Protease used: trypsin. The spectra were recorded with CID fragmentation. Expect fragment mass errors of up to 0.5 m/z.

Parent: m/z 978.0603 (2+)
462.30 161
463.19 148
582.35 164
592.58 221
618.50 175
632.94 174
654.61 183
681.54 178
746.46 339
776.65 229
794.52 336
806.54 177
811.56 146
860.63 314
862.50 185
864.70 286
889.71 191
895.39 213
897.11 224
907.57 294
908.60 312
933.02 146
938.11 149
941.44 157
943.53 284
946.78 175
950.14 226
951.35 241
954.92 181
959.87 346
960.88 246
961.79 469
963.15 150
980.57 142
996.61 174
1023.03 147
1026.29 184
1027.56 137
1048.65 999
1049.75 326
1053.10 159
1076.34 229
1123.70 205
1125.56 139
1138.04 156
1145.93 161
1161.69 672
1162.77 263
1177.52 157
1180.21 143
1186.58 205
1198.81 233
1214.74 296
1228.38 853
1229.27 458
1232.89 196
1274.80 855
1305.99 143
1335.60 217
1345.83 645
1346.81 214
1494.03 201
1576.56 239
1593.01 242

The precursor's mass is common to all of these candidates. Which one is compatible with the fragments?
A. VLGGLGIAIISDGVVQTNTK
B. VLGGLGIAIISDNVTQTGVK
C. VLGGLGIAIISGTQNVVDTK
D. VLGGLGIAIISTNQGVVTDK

D, peptide VLGGLGIAIISTNQGVVTDK.

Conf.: 0.99
What each peak is: 1048.65 y10+, 1274.80 y12+, 1161.69 y11+, 1345.83 y13+, 746.46 y7+, 794.52 b9+, 1049.75 y10+ 13C, 860.63 y8+, 907.57 b10+, 943.53 y9-H2O+, 1162.77 y11+ 13C, 1593.01 b17+, 776.65 b9-H2O+, 1346.81 y13+ 13C, 1494.03 b16+, 889.71 b10-H2O+, 681.54 b8+, 618.50 y6+, 462.30 y4+